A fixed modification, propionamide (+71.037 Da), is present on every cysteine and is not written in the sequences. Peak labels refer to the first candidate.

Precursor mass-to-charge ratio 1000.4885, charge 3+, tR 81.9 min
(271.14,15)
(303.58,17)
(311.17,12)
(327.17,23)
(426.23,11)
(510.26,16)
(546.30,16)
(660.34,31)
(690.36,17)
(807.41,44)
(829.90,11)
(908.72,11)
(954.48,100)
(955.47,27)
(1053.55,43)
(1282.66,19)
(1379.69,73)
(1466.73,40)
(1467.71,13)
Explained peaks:
b3+: 271.14
int. APAA: 311.17
int. PTQ: 327.17
int. PTQV: 426.23
b6+: 510.26
y5+: 546.30
y6+: 660.34
y12++: 690.36
y7+: 807.41
y8+: 954.48
y9+: 1053.55
y11+: 1282.66
y12+: 1379.69
y13+: 1466.73
Assignment: AQAPAAGPGQMSFTFASPTQVFFNSANVR [0.90]
Theoretical neutral mass: 2998.4396 Da | Error: +1.4 ppm | Intensity explained: 85% | Backbone bonds with an ion: 10 of 28 | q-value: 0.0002 | Protein: ATP synthase F(1) complex subunit delta, mitochondrial (ATP5F1D, P05630) | Termini: one end was not made by the enzyme

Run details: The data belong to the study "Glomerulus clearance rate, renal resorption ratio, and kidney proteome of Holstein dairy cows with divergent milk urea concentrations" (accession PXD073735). Source organism: Bos taurus. Conditions of this sample: strain: German Holstein; material: kidney cortex and medulla; medium: total mixed ration, 15% crude protein. The peptides come from proteins digested with trypsin. Mass spectrometer used: Q Exactive HF.